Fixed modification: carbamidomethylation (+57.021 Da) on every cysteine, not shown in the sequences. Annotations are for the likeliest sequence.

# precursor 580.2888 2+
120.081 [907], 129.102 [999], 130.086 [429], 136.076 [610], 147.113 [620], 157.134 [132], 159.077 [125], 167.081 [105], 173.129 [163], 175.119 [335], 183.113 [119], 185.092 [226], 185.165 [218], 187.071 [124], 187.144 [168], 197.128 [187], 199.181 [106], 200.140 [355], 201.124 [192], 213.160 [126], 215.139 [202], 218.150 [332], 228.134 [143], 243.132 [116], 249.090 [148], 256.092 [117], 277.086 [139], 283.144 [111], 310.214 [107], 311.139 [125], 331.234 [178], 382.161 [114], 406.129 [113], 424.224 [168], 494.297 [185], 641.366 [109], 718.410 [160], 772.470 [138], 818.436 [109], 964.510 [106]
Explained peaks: 120.081 is imm F, 129.102 is y1-H2O, 130.086 is y1-NH3, 136.076 is imm Y, 147.113 is y1, 200.140 is y2-H2O, 201.124 is y2-NH3, 215.139 is int(EL-CO), 218.150 is y2, 243.132 is int(EL), 249.090 is a2, 277.086 is b2, 283.144 is int(FY-CO), 311.139 is int(FY), 331.234 is y3, 406.129 is b3, 424.224 is int(LFY), 494.297 is y4, 641.366 is y5
Plausible peptides:
- M(ox)EELFYLAK (prob. 0.99)
Molecular formula: C54H82N10O16S
Matched intensity: 66%
Cleavages seen: 7 of 8
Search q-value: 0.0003
Protein: Probable tRNA sulfurtransferase (thiI, Q73K23)
Protein positions: 1-9
Neutral mass: 1158.563 Da
Residues whose order the peaks leave open: M1-E2

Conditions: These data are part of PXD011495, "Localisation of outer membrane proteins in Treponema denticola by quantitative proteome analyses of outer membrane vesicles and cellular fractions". Species: Treponema denticola ATCC 35405. Recorded for this sample: strain: ATCC 35405. Proteolytic enzyme: trypsin. Run on Q Exactive.